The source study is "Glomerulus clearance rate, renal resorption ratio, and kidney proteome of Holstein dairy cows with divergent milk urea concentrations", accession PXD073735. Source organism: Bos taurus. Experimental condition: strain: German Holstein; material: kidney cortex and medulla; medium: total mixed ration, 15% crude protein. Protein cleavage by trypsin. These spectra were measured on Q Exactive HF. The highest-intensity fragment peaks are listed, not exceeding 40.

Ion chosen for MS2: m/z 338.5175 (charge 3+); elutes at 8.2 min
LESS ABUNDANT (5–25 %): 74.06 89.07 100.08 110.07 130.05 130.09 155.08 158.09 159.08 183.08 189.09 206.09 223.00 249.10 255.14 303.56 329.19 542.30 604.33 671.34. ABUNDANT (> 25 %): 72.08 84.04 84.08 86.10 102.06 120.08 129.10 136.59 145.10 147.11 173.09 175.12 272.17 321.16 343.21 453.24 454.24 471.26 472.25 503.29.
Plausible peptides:
- KPASSAEAPR - almost certain, 99%
Mods: none
Calculated mass: 1012.5302 Da
Error: +0.5 ppm
Matched intensity: 48%
Residues whose order the peaks leave open: K1-S5
Annotation:
- 84.04: imm(E-H2O)
- 84.08: imm(K-NH3)
- 102.06: imm(E)
- 136.59: y(2)++
- 158.09: y(1)-NH3+
- 175.12: y(1)+
- 255.14: y(2)-NH3+
- 272.17: y(2)+
- 343.21: y(3)+
- 453.24: b(5)-H2O+
- 454.24: y(4)-H2O+
- 471.26: b(5)+
- 472.25: y(4)+
- 542.30: b(6)+
- 671.34: b(7)+